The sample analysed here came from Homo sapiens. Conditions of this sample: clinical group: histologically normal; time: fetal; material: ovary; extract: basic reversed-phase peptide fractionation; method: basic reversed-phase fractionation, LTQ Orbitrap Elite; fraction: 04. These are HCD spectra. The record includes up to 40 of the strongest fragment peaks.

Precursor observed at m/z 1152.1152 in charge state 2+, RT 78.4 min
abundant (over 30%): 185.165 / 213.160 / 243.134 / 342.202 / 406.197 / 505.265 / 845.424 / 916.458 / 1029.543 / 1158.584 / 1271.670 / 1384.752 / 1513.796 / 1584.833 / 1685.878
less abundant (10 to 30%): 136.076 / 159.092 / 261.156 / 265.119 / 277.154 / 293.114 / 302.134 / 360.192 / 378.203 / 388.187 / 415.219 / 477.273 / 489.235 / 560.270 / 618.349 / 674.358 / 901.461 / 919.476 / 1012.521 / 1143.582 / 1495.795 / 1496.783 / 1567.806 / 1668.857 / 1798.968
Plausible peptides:
1) VLEYLTAEILELAGNAARDNK (very strong)
Mods: none
Calculated monoisotopic mass: 2302.2169 Da
Precursor mass error: -0.4 ppm
Explained intensity: 95%
Backbone bonds with an ion: 14 of 20
Measured neutral mass: 2302.216 Da
Peak labels:
- 136.08: imm. Y
- 185.17: a2
- 213.16: b2
- 243.13: int. LE
- 261.16: y2
- 265.12: int. EY-CO
- 277.15: int. YL
- 293.11: int. EY
- 302.13: int. TAE
- 342.20: b3
- 360.19: int. YLT-H2O
- 378.20: int. YLT
- 388.19: int. LEY-H2O
- 406.20: int. LEY
- 415.22: int. LTAE
- 477.27: a4
- 505.27: b4
- 618.35: b5
- 674.36: y6
- 845.42: y8
- 901.46: b8-H2O
- 916.46: y9
- 919.48: b8
- 1012.52: y10-NH3
- 1029.54: y10
- 1158.58: y11
- 1271.67: y12
- 1384.75: y13
- 1495.80: y14-H2O
- 1513.80: y14
- 1567.81: y15-NH3
- 1584.83: y15
- 1668.86: y16-NH3
- 1685.88: y16
- 1798.97: y17